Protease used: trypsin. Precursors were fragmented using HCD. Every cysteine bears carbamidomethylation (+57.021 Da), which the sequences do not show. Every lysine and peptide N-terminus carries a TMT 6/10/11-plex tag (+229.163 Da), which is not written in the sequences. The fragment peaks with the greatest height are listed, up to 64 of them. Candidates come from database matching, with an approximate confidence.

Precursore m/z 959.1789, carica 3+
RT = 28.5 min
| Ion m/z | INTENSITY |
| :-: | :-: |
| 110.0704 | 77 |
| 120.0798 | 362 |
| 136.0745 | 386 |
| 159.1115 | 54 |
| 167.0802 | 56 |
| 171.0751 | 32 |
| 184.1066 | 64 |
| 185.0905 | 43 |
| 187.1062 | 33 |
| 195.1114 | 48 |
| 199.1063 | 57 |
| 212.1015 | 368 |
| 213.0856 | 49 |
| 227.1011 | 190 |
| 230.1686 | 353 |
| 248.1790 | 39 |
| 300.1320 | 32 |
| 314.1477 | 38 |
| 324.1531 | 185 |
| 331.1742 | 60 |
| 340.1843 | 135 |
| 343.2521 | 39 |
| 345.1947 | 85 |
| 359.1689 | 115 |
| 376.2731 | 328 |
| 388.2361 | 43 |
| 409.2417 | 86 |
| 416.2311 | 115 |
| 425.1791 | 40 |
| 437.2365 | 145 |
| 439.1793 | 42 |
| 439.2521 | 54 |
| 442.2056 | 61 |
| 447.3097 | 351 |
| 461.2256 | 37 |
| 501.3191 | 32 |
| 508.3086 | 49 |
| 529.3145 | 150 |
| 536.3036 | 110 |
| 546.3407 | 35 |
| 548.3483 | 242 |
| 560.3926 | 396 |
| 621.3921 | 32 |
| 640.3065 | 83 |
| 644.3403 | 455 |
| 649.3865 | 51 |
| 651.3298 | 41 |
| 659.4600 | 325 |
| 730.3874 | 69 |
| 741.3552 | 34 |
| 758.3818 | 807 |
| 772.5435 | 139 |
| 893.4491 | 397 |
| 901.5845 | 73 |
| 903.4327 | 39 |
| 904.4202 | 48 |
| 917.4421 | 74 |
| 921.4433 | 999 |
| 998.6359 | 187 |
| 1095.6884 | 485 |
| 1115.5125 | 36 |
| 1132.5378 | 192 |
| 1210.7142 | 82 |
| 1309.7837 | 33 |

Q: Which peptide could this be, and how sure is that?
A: DALDNYPNFTSVVDPPEIVLAK
Chance of being right: 99%

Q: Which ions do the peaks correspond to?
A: immonium F = 120.0798 | immonium Y = 136.0745 | internal-SV-CO = 159.1115 | internal-PN-CO = 184.1066 | internal-DP-CO = 185.0905 | internal-SV = 187.1062 | internal-PP = 195.1114 | internal-PE-CO = 199.1063 | internal-PN = 212.1015 | internal-DP = 213.0856 | internal-PE = 227.1011 | tag ion = 230.1686 | internal-PPE = 324.1531 | internal-PEI = 340.1843 | b1 = 345.1947 | internal-PNF = 359.1689 | y1 = 376.2731 | a2 = 388.2361 | b2 = 416.2311 | internal-PPEI = 437.2365 | internal-DPPE = 439.1793 | internal-PEIV = 439.2521 | y2 = 447.3097 | a3 = 501.3191 | b3 = 529.3145 | internal-PPEIV = 536.3036 | y8++ = 548.3483 | y3 = 560.3926 | b4 = 644.3403 | internal-PPEIVL = 649.3865 | y4 = 659.4600 | a5 = 730.3874 | b5-NH3 = 741.3552 | b5 = 758.3818 | y5 = 772.5435 | a6 = 893.4491 | y6 = 901.5845 | b6-H2O = 903.4327 | b6-NH3 = 904.4202 | b6 = 921.4433 | y7 = 998.6359 | y8 = 1095.6884 | b8-NH3 = 1115.5125 | b8 = 1132.5378 | y9 = 1210.7142 | y10 = 1309.7837